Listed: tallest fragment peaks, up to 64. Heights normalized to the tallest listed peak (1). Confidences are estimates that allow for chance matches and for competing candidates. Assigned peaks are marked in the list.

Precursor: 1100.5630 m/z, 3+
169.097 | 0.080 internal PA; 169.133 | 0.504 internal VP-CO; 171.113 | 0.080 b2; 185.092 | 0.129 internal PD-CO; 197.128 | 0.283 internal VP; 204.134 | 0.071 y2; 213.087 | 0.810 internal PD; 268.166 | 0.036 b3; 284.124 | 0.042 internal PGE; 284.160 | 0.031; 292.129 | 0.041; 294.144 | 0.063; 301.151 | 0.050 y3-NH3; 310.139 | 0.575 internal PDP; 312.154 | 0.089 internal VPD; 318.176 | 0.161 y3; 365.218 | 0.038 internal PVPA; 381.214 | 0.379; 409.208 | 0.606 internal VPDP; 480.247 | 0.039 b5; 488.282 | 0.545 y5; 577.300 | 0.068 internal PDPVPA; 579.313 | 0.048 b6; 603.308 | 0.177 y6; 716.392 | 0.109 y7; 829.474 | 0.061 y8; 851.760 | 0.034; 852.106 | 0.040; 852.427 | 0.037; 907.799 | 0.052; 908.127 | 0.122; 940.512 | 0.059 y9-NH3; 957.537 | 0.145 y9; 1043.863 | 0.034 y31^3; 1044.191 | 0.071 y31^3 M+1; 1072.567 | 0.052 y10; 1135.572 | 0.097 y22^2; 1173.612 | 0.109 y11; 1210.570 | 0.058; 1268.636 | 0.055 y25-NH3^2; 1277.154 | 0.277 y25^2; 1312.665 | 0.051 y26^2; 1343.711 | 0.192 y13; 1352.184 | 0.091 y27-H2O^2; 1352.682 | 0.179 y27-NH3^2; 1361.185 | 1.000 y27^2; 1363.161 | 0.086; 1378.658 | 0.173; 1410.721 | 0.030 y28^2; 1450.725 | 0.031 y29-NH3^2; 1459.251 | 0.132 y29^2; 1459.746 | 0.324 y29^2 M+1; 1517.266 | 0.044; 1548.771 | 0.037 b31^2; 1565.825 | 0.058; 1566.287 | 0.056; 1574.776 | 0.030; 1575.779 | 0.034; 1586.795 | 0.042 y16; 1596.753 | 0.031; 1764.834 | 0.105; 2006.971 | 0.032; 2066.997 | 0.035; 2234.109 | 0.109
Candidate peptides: {"AVPDPVPAPGELREGVEGADGLTDQLLDGLNGK": "high"}
Formula: C142H231N39O51
Calculated mass: 3298.6681 Da
Residues whose order the peaks leave open: A1-V2, P9-E11, L12-E17, G18-D20, G21-L22, G29-L30, G32-K33

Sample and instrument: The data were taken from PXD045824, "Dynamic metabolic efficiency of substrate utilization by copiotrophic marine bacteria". The study covers Alteromonas macleodii and Ruegeria pomeroyi DSS-3. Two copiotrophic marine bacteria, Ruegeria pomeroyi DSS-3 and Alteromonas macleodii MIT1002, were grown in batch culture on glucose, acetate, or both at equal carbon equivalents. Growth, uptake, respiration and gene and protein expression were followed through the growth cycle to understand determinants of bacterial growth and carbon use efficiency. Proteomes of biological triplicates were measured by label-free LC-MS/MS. Conditions of this sample: strain: DSS-3; material: cells; medium: glucose + acetate. Enzymatic digestion was performed using trypsin. Instrument for these spectra: Orbitrap Fusion.